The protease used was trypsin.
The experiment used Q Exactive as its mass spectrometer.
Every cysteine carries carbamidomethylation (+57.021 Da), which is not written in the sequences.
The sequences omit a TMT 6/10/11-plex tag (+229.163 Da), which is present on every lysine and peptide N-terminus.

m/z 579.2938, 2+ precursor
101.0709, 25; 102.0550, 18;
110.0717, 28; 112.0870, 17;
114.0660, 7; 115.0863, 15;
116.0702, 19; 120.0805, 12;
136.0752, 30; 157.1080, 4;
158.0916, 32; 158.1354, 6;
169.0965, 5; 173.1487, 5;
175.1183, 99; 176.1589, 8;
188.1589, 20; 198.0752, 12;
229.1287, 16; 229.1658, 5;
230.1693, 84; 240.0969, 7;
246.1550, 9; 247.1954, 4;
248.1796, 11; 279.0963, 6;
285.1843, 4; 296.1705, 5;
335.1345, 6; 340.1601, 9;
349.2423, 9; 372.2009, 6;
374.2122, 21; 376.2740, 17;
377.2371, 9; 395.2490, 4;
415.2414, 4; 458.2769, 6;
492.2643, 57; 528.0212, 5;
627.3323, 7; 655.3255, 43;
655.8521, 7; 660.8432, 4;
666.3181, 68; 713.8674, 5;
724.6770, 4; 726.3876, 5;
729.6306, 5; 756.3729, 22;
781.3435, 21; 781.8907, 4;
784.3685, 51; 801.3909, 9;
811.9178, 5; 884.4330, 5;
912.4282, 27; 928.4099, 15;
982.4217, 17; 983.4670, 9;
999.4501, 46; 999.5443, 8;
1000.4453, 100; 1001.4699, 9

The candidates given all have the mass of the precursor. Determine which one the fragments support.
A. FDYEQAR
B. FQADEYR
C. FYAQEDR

Answer: A
Looking at matched b and y ions, we get 11 for A, 4 for B and 4 for C.

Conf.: firm, 98%
Peak annotations:
175.1183 y1
230.1693 cleaved tag
666.3181 y5
492.2643 b2
784.3685 b4
655.3255 b3
158.0916 y1-17
136.0752 imm(Y)
912.4282 b5
101.0709 imm(Q)
756.3729 a4
781.3435 y6
374.2122 y3
102.0550 imm(E)
112.0870 imm(R-17)
229.1287 y2-17
120.0805 imm(F)
246.1550 y2
377.2371 b1
983.4670 b6
349.2423 a1
627.3323 a3
279.0963 internal DY
884.4330 a5
157.1080 y1-18